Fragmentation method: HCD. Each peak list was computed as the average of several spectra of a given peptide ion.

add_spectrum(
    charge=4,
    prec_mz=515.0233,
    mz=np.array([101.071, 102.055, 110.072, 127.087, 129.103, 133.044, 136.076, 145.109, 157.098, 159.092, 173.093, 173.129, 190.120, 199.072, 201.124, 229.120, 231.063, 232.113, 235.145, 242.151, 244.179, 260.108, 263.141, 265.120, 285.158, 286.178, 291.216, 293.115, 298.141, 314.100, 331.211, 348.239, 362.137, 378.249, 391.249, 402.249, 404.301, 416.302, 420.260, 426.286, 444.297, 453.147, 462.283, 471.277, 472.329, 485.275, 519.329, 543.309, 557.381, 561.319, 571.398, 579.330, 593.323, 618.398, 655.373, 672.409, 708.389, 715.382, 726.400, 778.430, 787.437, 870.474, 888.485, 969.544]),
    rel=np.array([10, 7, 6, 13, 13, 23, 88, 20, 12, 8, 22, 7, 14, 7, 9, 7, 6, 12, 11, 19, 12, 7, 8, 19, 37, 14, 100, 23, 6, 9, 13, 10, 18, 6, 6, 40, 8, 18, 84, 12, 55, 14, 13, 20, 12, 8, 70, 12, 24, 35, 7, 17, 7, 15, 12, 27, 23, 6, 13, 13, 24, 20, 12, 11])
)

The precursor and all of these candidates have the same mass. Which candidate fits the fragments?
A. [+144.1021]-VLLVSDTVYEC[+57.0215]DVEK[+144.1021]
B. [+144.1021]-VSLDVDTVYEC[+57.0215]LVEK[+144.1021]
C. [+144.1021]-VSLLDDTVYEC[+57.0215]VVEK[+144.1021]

It's C: [+144.1021]-VSLLDDTVYEC[+57.0215]VVEK[+144.1021].

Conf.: confident
Annotated peaks:
E immonium	102.055
C(cam) immonium	133.044
Y immonium	136.076
tag ion	145.109
int(SL-CO)	173.129
int(SL)	201.124
int(LD)	229.120
int(DD)	231.063
int(C[+57.0215]V-CO)	232.113
int(VY-CO)	235.145
b1	244.179
int(C[+57.0215]V)	260.108
int(VY)	263.141
int(YE-CO)	265.120
y1	291.216
int(YE)	293.115
b2	331.211
y2-H2O	402.249
a3	416.302
y2	420.260
b3-H2O	426.286
b3	444.297
int(YEC[+57.0215])	453.147
y3	519.329
b4	557.381
y4	618.398
b5	672.409
y5	778.430
b6	787.437
b7-H2O	870.474
b7	888.485
b8-H2O	969.544